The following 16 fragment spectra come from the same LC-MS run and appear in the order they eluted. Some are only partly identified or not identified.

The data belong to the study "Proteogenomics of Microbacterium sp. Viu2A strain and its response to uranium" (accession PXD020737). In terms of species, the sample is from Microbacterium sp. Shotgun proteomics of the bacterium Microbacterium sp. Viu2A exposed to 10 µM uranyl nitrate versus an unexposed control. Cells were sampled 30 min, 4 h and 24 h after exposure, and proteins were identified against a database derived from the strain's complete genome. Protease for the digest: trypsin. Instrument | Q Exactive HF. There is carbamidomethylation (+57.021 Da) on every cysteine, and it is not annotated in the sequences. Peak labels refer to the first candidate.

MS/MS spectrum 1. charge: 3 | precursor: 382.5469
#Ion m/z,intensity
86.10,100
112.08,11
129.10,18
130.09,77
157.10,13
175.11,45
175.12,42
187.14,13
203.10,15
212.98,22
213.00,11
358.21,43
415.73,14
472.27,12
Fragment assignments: imm. L/I (86.10), a2+ (175.11), y6++ (358.21), y1+ (175.12), int(GV-CO) (129.10), b2+ (203.10), y7++ (415.73), int(GV) (157.10), y8++ (472.27)
Proposed sequence: TTLDGVEVRR [0.90]
Modified residues: none | Theoretical neutral mass: 1144.6200 Da | Bond coverage: 4 of 9 | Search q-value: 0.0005

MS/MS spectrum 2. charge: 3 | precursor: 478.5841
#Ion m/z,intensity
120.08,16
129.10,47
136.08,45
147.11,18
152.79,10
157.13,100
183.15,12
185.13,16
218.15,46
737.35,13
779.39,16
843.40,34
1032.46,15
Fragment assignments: a2+ (157.13), y1-H2O+ (129.10), y2+ (218.15), y1+ (147.11), b2+ (185.13), imm. F (120.08), y7+ (737.35)
Proposed sequence: ALVREQAGEFDAK [0.90]
Modified residues: none | Theoretical neutral mass: 1432.7310 Da | Bond coverage: 4 of 12 | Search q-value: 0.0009

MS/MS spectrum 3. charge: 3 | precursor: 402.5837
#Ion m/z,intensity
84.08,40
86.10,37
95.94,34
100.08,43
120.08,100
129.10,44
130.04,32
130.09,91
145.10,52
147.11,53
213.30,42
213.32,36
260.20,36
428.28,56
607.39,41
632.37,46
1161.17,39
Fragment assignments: imm. F (120.08), y1-NH3+ (130.09), y1+ (147.11), y1-H2O+ (129.10), y5+ (607.39), imm. K-NH3 (84.08), imm. L/I (86.10), y2+ (260.20)
Proposed sequence: RKQSVTVFLK [0.90]
Modified residues: none | Theoretical neutral mass: 1204.7292 Da | Bond coverage: 3 of 9 | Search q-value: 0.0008

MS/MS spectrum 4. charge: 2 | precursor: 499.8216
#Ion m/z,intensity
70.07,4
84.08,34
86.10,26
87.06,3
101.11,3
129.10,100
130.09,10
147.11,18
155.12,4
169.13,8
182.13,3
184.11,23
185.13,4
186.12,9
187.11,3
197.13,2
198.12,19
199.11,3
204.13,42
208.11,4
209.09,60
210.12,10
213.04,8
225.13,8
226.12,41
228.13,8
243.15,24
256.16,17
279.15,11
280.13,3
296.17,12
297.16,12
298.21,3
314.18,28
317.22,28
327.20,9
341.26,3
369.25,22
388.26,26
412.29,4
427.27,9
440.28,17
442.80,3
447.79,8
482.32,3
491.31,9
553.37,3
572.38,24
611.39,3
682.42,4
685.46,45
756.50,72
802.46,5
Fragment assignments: y1-H2O+ (129.10), y8+ (756.50), y7+ (685.46), y2+ (204.13), b2-NH3+ (226.12), imm. K-NH3 (84.08), y3+ (317.22), b3+ (314.18), imm. L/I (86.10), y4+ (388.26), b2+ (243.15), y6+ (572.38), int(ALAI) (369.25), y1+ (147.11), int(ALA) (256.16), b3-NH3+ (297.16), b3-H2O+ (296.17), y1-NH3+ (130.09), y2-H2O+ (186.12), p-NH3++ (491.31), b4+ (427.27), b2-H2O+ (225.13), int(AL) (185.13), b7+ (682.42), y2-NH3+ (187.11), y9++ (442.80), a1+ (87.06), b6+ (611.39), int(LAI) (298.21), imm. K (101.11)
Proposed sequence: NKALAIALGK [0.99]
Modified residues: none | Theoretical neutral mass: 997.6284 Da | Bond coverage: 8 of 9 | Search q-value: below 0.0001

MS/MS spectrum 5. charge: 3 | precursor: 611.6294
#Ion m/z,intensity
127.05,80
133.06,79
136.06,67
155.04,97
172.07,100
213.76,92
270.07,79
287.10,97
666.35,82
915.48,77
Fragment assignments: b2+ (172.07), b2-NH3+ (155.04), b3+ (287.10), y12++ (666.35), b3-NH3+ (270.07)
Proposed sequence: GNDQSTVDVALEADRSR [0.60]

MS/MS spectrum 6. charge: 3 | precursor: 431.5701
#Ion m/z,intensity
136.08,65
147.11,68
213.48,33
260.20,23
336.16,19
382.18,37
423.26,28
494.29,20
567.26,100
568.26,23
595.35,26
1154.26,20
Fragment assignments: b6-H2O+ (567.26), y1+ (147.11), imm. Y (136.08), b4-H2O+ (382.18), y3+ (423.26), y5+ (595.35), y2+ (260.20), y4+ (494.29), int(TAY) (336.16)
Proposed sequence: EGGRQGLTAYLK [0.90]
Modified residues: none | Theoretical neutral mass: 1291.6884 Da | Bond coverage: 5 of 11 | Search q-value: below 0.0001

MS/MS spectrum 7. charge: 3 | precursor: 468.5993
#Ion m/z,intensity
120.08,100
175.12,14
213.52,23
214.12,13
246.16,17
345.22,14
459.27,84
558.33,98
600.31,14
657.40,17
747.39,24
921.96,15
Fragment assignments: imm. F (120.08), y5+ (558.33), y4+ (459.27), b7+ (747.39), y6+ (657.40), y2+ (246.16), y3+ (345.22), b6+ (600.31), y1+ (175.12), int(VN) (214.12)
Proposed sequence: AMKPTAFVVNVAR [0.99]
Modified residues: none | Theoretical neutral mass: 1402.7755 Da | Bond coverage: 7 of 12 | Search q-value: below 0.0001

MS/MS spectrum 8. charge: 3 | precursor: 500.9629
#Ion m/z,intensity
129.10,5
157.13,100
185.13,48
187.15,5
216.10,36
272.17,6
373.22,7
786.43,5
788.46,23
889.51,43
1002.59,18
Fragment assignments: a2+ (157.13), b2+ (185.13), y8+ (889.51), int(SQ) (216.10), y7+ (788.46), y9+ (1002.59), y3+ (373.22), y2+ (272.17)
Proposed sequence: AIVSQLTSSLKTPR [0.90]
Modified residues: none | Theoretical neutral mass: 1499.8671 Da | Bond coverage: 6 of 13 | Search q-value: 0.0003

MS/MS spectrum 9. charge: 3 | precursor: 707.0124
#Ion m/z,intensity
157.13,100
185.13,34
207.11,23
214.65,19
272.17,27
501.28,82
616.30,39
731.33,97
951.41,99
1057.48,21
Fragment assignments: a2+ (157.13), y7+ (731.33), y5+ (501.28), y6+ (616.30), b2+ (185.13), y2+ (272.17)
Proposed sequence: AIATAGHGIAASFGYDDGATPR [0.90]
Modified residues: none | Theoretical neutral mass: 2118.0130 Da | Bond coverage: 5 of 21 | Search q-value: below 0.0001

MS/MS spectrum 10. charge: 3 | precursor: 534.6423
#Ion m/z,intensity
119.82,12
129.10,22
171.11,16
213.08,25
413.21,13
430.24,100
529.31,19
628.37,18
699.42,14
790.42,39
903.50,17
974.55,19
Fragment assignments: y4+ (430.24), b9+ (790.42), b11+ (974.55), y5+ (529.31), y6+ (628.37), b10+ (903.50), int(AV) (171.11), y7+ (699.42), y4-NH3+ (413.21)
Proposed sequence: TAAGHPAALLAVVPTGR [0.90]
Modified residues: none | Theoretical neutral mass: 1600.9049 Da | Bond coverage: 5 of 16 | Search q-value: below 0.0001

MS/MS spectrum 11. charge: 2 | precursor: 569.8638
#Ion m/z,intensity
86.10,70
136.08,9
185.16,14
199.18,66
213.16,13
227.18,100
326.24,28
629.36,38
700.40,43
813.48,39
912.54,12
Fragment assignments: b2+ (227.18), imm. L/I (86.10), a2+ (199.18), y8+ (700.40), y9+ (813.48), y7+ (629.36), b3+ (326.24), int(LV-CO) (185.16), int(LV) (213.16), y10+ (912.54)
Proposed sequence: LLVLAGPTAVGK [0.85]
Modified residues: none | Theoretical neutral mass: 1137.7121 Da | Bond coverage: 4 of 11

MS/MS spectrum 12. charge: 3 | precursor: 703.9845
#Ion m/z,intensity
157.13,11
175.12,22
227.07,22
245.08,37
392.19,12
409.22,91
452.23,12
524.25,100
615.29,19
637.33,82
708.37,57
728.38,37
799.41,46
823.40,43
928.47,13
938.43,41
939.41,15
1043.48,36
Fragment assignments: y4+ (524.25), y3+ (409.22), y5+ (637.33), y6+ (708.37), b8+ (799.41), y7+ (823.40), y8+ (938.43), int(ED) (245.08), b7+ (728.38), b10+ (1043.48), y1+ (175.12), int(ED-H2O) (227.07), b6+ (615.29), b9+ (928.47), b5+ (452.23)
Proposed sequence: SGVAHYLAEDEDDAIDYAR [0.99]
Modified residues: none | Theoretical neutral mass: 2108.9287 Da | Bond coverage: 13 of 18 | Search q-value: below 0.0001

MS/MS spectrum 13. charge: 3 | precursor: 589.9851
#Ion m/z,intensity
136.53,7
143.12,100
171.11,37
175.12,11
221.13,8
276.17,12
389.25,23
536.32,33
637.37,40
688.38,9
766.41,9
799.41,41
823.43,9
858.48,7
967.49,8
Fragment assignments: a2+ (143.12), y14++ (799.41), y5+ (637.37), b2+ (171.11), y4+ (536.32), y3+ (389.25), y2+ (276.17), y1+ (175.12), y6+ (766.41), y7+ (823.43), b6+ (688.38), y9+ (967.49), b8+ (858.48)
Proposed sequence: AVVFRDLGSGETFLTR [0.99]
Modified residues: none | Theoretical neutral mass: 1766.9315 Da | Bond coverage: 11 of 15 | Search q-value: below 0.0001

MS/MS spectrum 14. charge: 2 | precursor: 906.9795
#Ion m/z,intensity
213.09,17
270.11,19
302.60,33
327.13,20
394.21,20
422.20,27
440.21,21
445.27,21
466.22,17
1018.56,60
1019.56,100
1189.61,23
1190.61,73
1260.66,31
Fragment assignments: y9+ (1018.56), y12+ (1260.66), b5-H2O+ (422.20), y11+ (1189.61), b5+ (440.21), y4+ (445.27), int(GPD) (270.11)
Proposed sequence: LGGPDLAGNPTLFDAVQK [0.90]
Modified residues: none | Theoretical neutral mass: 1811.9418 Da | Bond coverage: 5 of 17 | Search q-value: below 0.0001

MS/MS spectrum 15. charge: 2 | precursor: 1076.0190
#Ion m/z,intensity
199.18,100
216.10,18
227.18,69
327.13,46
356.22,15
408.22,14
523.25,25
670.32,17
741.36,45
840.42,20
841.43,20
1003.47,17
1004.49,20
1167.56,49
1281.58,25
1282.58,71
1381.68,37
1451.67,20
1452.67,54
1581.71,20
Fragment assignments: a2+ (199.18), b2+ (227.18), y6+ (741.36), y4+ (523.25), y10+ (1281.58), y7+ M+1 (841.43), y12+ (1451.67), y7+ (840.42), int(NT) (216.10), y5+ (670.32), b3+ (356.22), y3+ (408.22)
Proposed sequence: LIENTEAVDYYVAFDNFK [0.99]
Modified residues: none | Theoretical neutral mass: 2150.0208 Da | Bond coverage: 9 of 17 | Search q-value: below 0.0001

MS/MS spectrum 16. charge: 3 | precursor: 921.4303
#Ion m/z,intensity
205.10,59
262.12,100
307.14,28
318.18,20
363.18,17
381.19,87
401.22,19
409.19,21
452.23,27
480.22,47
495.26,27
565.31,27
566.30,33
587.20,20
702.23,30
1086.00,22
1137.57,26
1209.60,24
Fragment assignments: b3+ (262.12), a4+ (381.19), b2+ (205.10), y6+ (566.30), y5+ (495.26), y11+ (1137.57), b4+ (409.19), int(PDDGSD) (587.20)
Proposed sequence: GFGFIAPDDGSDDLFAHYSAIAGSGFK [0.60]